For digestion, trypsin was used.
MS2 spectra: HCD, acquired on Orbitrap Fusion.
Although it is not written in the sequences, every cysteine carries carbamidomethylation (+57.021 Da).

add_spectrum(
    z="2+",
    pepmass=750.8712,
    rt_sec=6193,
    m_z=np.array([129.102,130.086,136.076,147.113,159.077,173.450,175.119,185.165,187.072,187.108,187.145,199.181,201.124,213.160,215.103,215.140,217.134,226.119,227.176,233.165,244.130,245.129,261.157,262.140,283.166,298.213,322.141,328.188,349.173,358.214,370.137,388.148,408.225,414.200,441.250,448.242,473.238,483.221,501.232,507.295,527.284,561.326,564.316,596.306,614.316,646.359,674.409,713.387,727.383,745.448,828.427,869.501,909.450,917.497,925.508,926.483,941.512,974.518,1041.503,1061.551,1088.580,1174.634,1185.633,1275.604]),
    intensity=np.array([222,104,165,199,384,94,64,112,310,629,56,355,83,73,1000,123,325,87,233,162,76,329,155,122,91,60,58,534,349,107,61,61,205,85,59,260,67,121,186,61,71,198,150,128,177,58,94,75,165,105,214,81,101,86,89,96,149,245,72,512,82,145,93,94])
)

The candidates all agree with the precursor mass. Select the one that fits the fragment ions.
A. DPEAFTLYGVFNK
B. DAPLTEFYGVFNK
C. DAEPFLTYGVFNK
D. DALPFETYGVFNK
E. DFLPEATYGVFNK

C, DAEPFLTYGVFNK. Matched b and y ion counts: 8 for A, 7 for B, 11 for C, 8 for D and 8 for E.

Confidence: 0.99
Annotated peaks:
mz,ion
129.102,y1-18
130.086,y1-17
136.076,imm(Y)
147.113,y1
159.077,a2
187.072,b2
244.130,y2-17
261.157,y2
322.141,int(TYG)
358.214,int(PFL)
408.225,y3
507.295,y4
564.316,y5
727.383,y6
828.427,y7
941.512,y8
1088.580,y9
1185.633,y10